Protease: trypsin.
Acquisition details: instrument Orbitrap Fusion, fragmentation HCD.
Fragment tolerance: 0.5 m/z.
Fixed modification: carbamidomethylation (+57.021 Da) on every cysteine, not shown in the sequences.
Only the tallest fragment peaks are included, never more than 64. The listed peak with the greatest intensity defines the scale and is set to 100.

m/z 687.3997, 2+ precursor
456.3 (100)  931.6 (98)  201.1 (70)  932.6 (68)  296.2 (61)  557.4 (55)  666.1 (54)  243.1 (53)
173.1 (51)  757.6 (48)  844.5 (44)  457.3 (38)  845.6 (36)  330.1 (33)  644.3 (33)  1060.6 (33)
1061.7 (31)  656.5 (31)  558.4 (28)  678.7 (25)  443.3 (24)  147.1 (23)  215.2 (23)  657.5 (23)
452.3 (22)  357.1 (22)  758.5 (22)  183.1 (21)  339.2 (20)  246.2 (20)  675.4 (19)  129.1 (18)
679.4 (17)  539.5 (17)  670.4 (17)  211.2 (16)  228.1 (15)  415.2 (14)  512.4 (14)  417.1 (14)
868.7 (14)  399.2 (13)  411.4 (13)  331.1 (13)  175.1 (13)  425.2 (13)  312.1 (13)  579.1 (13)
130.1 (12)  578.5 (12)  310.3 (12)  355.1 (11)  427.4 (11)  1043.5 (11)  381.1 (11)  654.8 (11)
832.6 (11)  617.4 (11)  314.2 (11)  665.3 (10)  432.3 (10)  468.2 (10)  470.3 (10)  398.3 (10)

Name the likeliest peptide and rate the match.
LSLESSTVTPLVK
Conf.: 0.99

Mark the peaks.
y1 = 147.1, y2 = 246.2, y4 = 456.3, y5 = 557.4, y6 = 656.5, y7 = 757.6, y8 = 844.5, y9 = 931.6, y10 = 1060.6, b2 = 201.1, b3 = 314.2, b4 = 443.3, b6 = 617.4, y1-H2O = 129.1, y2-H2O = 228.1, b2-H2O = 183.1, b3-H2O = 296.2, b4-H2O = 425.2, b5-H2O = 512.4, a2 = 173.1, p-H2O++ = 678.7, y4 iso1 = 457.3, y7 iso1 = 758.5, y9 iso1 = 932.6